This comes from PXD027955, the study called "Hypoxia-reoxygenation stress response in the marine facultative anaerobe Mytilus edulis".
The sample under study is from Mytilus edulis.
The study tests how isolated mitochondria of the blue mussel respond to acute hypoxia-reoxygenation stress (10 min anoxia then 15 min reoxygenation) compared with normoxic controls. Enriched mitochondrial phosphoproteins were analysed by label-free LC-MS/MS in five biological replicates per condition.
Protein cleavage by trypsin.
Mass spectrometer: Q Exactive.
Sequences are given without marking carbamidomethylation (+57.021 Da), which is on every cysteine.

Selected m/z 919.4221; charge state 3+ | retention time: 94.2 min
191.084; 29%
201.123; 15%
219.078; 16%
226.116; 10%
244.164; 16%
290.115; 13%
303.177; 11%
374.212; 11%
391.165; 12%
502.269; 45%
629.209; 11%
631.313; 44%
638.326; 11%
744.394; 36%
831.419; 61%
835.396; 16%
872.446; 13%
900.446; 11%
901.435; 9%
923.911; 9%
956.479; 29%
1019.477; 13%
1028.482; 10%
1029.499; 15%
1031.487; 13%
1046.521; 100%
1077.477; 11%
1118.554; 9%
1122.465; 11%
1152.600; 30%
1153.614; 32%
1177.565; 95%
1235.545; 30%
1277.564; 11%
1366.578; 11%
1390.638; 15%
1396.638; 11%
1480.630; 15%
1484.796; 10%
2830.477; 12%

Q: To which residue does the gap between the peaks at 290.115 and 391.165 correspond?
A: The residue matching the gap of 101.050 is threonine (T), residue mass 101.048.

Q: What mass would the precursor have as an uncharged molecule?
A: Neutral mass: 2755.244 Da; formula: (m/z − 1.00728) × 3.

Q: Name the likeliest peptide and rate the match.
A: SMATLEEKESEMNVMQSSLEQAQR
Conf.: 0.99
Close rivals: -

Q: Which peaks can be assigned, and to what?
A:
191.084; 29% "a2"
201.123; 15% "SL internal"
219.078; 16% "b2"
226.116; 10% "?"
244.164; 16% "?"
290.115; 13% "b3"
303.177; 11% "y2"
374.212; 11% "y3"
391.165; 12% "b4"
502.269; 45% "y4"
629.209; 11% "?"
631.313; 44% "y5"
638.326; 11% "?"
744.394; 36% "y6"
831.419; 61% "y7"
835.396; 16% "?"
872.446; 13% "?"
900.446; 11% "y8-H2O"
901.435; 9% "y8-NH3"
923.911; 9% "?"
956.479; 29% "?"
1019.477; 13% "b9"
1028.482; 10% "?"
1029.499; 15% "y9-NH3"
1031.487; 13% "?"
1046.521; 100% "y9"
1077.477; 11% "?"
1118.554; 9% "?"
1122.465; 11% "?"
1152.600; 30% "?"
1153.614; 32% "?"
1177.565; 95% "y10"
1235.545; 30% "b11"
1277.564; 11% "?"
1366.578; 11% "b12"
1390.638; 15% "?"
1396.638; 11% "?"
1480.630; 15% "b13"
1484.796; 10% "?"
2830.477; 12% "?"

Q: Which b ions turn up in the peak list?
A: b2, b3, b4, b9, b11, b12 and b13.

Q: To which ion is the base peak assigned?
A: The annotation at m/z 1046.521 is y9, which stands for the last 9 residues (QSSLEQAQR), charge 1+.